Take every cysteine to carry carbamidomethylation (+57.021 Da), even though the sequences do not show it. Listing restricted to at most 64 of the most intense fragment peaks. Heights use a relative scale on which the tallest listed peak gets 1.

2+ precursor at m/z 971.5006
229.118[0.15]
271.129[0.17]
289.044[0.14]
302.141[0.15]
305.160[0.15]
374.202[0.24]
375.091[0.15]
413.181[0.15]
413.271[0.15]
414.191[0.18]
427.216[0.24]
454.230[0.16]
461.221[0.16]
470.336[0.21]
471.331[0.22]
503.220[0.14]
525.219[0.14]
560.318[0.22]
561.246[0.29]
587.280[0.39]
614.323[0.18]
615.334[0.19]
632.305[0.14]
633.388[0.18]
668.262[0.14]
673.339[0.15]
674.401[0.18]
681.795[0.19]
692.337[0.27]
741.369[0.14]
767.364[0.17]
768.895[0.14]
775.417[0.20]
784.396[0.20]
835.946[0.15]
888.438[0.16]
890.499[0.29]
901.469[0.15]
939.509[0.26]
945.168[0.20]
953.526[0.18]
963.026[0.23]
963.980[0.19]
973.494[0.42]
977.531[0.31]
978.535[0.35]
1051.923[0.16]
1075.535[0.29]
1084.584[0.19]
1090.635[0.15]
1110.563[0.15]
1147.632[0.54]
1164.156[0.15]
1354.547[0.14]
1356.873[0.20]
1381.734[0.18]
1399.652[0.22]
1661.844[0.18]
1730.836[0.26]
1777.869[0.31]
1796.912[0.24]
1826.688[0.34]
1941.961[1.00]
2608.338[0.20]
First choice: DLGQFYAGLSGEAYPIIK (prob. 0.98)
Modifications: none
Mass error: -0.9 ppm
Bonds covered: 9 of 17
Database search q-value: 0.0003
Protein's organism: Mus musculus
Order taken from the database: D1-L2, G3-Q4, Y6-A7, G11-A13, P15-K18
Matched peaks:
229.118[0.15] = b2
271.129[0.17] = unknown
289.044[0.14] = unknown
302.141[0.15] = unknown
305.160[0.15] = unknown
374.202[0.24] = unknown
375.091[0.15] = unknown
413.181[0.15] = unknown
413.271[0.15] = unknown
414.191[0.18] = b4
427.216[0.24] = unknown
454.230[0.16] = unknown
461.221[0.16] = unknown
470.336[0.21] = y4
471.331[0.22] = unknown
503.220[0.14] = unknown
525.219[0.14] = unknown
560.318[0.22] = unknown
561.246[0.29] = unknown
587.280[0.39] = unknown
614.323[0.18] = unknown
615.334[0.19] = unknown
632.305[0.14] = unknown
633.388[0.18] = y5
668.262[0.14] = unknown
673.339[0.15] = unknown
674.401[0.18] = unknown
681.795[0.19] = unknown
692.337[0.27] = unknown
741.369[0.14] = unknown
767.364[0.17] = unknown
768.895[0.14] = unknown
775.417[0.20] = unknown
784.396[0.20] = unknown
835.946[0.15] = unknown
888.438[0.16] = unknown
890.499[0.29] = y8
901.469[0.15] = unknown
939.509[0.26] = unknown
945.168[0.20] = unknown
953.526[0.18] = unknown
963.026[0.23] = unknown
963.980[0.19] = unknown
973.494[0.42] = unknown
977.531[0.31] = y9
978.535[0.35] = y9 iso1
1051.923[0.16] = unknown
1075.535[0.29] = unknown
1084.584[0.19] = unknown
1090.635[0.15] = y10
1110.563[0.15] = unknown
1147.632[0.54] = y11
1164.156[0.15] = unknown
1354.547[0.14] = unknown
1356.873[0.20] = unknown
1381.734[0.18] = y13
1399.652[0.22] = unknown
1661.844[0.18] = unknown
1730.836[0.26] = unknown
1777.869[0.31] = b17-18
1796.912[0.24] = unknown
1826.688[0.34] = unknown
1941.961[1.00] = unknown
2608.338[0.20] = unknown

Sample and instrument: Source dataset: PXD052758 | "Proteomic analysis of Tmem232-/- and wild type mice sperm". This one is from Mus musculus. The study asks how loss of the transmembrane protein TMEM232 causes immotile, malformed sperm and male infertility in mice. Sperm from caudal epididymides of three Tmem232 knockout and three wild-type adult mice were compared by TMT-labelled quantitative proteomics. Conditions of this sample: material: sperm from caudal epididymis; time: 8 weeks old; multiplexed genotypes: Tmem232 knockout and wild type. Digestion of the proteins employed trypsin. Analysis was carried out on timsTOF Pro. Multiply charged fragments may be listed at their singly charged m/z, since the data were charge-deconvoluted.